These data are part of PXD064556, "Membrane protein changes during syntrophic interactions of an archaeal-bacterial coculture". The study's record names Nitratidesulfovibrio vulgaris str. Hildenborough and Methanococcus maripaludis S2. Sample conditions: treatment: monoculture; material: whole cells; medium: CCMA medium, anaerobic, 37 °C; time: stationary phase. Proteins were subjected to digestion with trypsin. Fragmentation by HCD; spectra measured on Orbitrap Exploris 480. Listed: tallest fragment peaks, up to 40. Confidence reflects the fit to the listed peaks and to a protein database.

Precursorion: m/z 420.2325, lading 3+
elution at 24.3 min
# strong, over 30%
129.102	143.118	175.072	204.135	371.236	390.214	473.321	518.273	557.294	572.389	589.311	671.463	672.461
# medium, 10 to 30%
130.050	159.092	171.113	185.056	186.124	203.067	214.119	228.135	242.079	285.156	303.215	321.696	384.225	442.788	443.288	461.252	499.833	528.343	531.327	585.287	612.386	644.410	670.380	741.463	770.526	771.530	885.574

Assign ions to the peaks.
[(204.135, "y2+"), (390.214, "y3+"), (461.252, "y4+"), (518.273, "y5+"), (589.311, "y6+"), (557.294, "b5+"), (670.380, "b6+"), (129.102, "y1-H2O+"), (186.124, "y2-H2O+"), (159.092, "imm(W)")]

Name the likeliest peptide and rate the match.
IKAEDIAGAWGK
Confidence: very high, 99%
Alternatives: nothing close

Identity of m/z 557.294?
The peak at m/z 557.294 is b5+: the first 5 residues (IKAED), charge 1+.

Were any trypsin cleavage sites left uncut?
1, on the C-terminal side of K2.